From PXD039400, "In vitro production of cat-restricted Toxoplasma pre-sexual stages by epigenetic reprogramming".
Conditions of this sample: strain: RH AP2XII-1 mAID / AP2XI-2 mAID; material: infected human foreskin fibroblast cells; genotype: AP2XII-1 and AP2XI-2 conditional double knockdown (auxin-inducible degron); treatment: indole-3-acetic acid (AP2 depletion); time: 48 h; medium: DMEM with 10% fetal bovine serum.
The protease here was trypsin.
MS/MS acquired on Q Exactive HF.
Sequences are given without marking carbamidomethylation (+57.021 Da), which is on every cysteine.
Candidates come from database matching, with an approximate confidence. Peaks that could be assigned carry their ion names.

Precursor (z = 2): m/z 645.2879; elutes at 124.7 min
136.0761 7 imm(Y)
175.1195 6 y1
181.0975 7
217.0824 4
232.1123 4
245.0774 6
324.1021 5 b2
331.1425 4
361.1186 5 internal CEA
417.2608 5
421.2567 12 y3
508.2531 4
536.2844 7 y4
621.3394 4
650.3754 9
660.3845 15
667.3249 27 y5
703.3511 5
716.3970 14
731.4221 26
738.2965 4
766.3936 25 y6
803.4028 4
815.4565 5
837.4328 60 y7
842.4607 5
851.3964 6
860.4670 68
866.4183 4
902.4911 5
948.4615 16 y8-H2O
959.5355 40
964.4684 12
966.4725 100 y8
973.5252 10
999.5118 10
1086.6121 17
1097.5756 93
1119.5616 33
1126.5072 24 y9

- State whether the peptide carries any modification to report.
  No modification to report.

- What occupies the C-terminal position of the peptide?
  It is arginine (R).

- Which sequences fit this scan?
  YCEAVMDFVR (confidence 0.99)

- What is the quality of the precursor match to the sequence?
  With a calculated m/z of 645.2863, the error comes to +2.5 ppm.

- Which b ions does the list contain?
  b2.

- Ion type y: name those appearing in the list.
  y1, y3, y4, y5, y6, y7, y8 and y9.